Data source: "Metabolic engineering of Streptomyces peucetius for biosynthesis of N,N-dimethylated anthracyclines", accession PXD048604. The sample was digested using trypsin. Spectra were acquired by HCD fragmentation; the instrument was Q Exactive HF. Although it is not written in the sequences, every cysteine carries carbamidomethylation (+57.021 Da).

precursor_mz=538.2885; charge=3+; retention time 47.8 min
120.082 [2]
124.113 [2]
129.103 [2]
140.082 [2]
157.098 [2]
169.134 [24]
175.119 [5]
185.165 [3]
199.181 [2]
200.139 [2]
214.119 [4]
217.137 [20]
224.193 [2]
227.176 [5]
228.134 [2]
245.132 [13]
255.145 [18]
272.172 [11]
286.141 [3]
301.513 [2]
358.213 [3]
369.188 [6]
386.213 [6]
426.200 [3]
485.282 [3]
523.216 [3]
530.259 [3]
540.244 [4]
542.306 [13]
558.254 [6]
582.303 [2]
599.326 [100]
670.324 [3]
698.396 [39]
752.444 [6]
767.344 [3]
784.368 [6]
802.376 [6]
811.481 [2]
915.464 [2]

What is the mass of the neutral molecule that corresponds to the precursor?
Neutral mass: 1611.844 Da; formula: (m/z − 1.00728) × 3.

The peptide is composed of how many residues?
16 residues in total.

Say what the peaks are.
175.119 (y1) | 272.172 (y2) | 386.213 (y3) | 485.282 (y4) | 542.306 (y5) | 599.326 (y6) | 698.396 (y7) | 811.481 (y8) | 245.132 (b2) | 358.213 (b3) | 530.259 (b5) | 802.376 (b8) | 915.464 (b9) | 255.145 (y2-NH3) | 369.188 (y3-NH3) | 582.303 (y6-NH3) | 670.324 (b7-H2O) | 784.368 (b8-H2O) | 217.137 (a2) | 129.103 (VG-CO internal) | 157.098 (VG internal) | 200.139 (NI-CO internal) | 214.119 (VN internal) | 228.134 (NI internal) | 286.141 (LGD internal)

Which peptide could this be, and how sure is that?
LMLGDGTNIVGGVNPR
Reliability: 0.99
Runners-up: none

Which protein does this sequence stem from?
Succinate--CoA ligase [ADP-forming] subunit alpha (sucD, A0ABY6IDA1), residues 27 to 42.